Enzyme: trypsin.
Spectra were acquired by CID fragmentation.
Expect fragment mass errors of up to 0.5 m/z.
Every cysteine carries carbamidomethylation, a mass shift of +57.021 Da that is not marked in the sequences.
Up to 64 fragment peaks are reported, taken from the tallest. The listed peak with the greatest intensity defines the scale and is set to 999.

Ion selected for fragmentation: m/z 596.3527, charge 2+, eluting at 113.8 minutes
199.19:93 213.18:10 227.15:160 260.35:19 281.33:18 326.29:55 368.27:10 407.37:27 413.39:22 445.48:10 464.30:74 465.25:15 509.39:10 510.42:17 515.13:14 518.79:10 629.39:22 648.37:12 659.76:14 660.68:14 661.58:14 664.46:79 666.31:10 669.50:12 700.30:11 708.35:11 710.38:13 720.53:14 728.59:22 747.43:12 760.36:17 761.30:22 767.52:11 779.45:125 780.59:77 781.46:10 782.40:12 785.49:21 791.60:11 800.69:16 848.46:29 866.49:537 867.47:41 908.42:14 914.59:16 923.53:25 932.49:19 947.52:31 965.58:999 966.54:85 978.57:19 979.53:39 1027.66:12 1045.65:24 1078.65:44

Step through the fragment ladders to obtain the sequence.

A neutral mass of 1190.691 Da follows from the precursor at m/z 596.3527 with charge 2+.

Stepping through the y ions from the C-terminus, beginning from water plus a proton (19.018):
y? 407.37: +388.35 = an unresolved gap
y? 464.30: +56.93 = G
y? 664.46: +200.16 = a gap that could be A + E, or L/I + S, or T + V
y? 779.45: +114.99 = D
y? 866.49: +87.04 = S
y? 965.58: +99.09 = V
y? 1078.65: +113.07 = L/I
Between the last y ion and the whole peptide (MH+): 113.05 = L/I

b ions read from the N-terminal end; the starting point is a proton (1.007):
b2 227.15: +226.14 = a gap that could be E + P, or L/I + L/I
b3 326.29: +99.14 = V
b4 413.39: +87.10 = S
b6 629.39: +216.00 = a gap that could be D + T, or E + S
b7 728.59: +99.20 = V
b8 785.49: +56.90 = G
b10 1045.65: +260.16 = a gap that could be E + M, or F + L/I, or L/I + M(+15.99), or P + Y
From: last b ion; to: whole peptide (MH+ - H2O); difference: 128.04 = K/Q

Between the cleavages of b 629.39 and y 664.46, by the precursor mass: 101.14 = T

From these steps alone: LLVSDTVG[gap 260.16](K/Q). L = Leu or Ile.

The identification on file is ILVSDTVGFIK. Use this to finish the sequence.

Gap 260.16 -> FI (260.152)
Total: 1190.691 Da calculated, 1190.691 Da from the precursor.

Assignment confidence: almost certain
Fragment matches:
199.19 → a2
227.15 → b2
326.29 → b3
407.37 → y3
413.39 → b4
464.30 → y4
465.25 → y4 isotope
629.39 → b6
664.46 → y6
728.59 → b7
779.45 → y7
780.59 → y7 isotope
785.49 → b8
848.46 → y8-H2O
866.49 → y8
867.47 → y8 isotope
947.52 → y9-H2O
965.58 → y9
966.54 → y9 isotope
1045.65 → b10
1078.65 → y10